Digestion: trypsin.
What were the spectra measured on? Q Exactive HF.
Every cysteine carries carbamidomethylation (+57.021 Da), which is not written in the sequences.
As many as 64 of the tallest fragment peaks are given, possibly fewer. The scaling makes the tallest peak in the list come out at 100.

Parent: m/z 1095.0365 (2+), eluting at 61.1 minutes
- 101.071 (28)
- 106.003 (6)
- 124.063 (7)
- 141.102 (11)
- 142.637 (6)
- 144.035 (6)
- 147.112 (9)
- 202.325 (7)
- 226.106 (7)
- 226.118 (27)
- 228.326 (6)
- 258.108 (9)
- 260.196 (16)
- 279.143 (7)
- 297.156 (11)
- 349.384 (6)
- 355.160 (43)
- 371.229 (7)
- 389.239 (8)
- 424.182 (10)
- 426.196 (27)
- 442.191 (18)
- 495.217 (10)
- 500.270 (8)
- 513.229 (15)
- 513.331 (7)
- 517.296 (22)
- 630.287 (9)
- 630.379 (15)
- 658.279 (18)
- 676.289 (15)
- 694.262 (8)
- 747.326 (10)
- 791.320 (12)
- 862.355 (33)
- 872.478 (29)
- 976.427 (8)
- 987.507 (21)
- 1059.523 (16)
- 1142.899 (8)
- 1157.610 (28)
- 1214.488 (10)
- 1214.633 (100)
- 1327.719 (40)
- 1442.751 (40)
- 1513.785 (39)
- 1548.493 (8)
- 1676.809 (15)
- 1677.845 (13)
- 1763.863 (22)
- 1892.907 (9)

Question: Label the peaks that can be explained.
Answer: 147.112 -> y1 +K; 260.196 -> y2 +I; 389.239 -> y3 +E; 517.296 -> y4 +Q; 630.379 -> y5 +I; 872.478 -> y7 +NQ; 987.507 -> y8 +D; 1157.610 -> y10 +GL; 1214.633 -> y11 +G; 1327.719 -> y12 +I; 1442.751 -> y13 +D; 1513.785 -> y14 +A; 1763.863 -> y16 +SY; 1892.907 -> y17 +E; 1059.523 -> y19 2+ +PQ; 297.156 -> b3 +APQ; 426.196 -> b4 +E; 513.229 -> b5 +S; 676.289 -> b6 +Y; 747.326 -> b7 +A; 862.355 -> b8 +D; 371.229 -> y3-H2O; 500.270 -> y4-NH3; 279.143 -> b3-H2O; 495.217 -> b5-H2O; 658.279 -> b6-H2O; 141.102 -> a2; 226.118 -> int PQ; 258.108 -> int QE; 355.160 -> int PQE; 442.191 -> int PQES; 101.071 -> immonium Q

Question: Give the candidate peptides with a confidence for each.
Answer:
1. APQESYADIGGLDNQIQEIK (prob. 0.99)

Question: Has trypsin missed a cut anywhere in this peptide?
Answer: No, none.

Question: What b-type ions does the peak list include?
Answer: b3, b4, b5, b6, b7 and b8.

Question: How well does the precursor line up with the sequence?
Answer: Error in ppm: -2.9 (calculated m/z 1095.0397).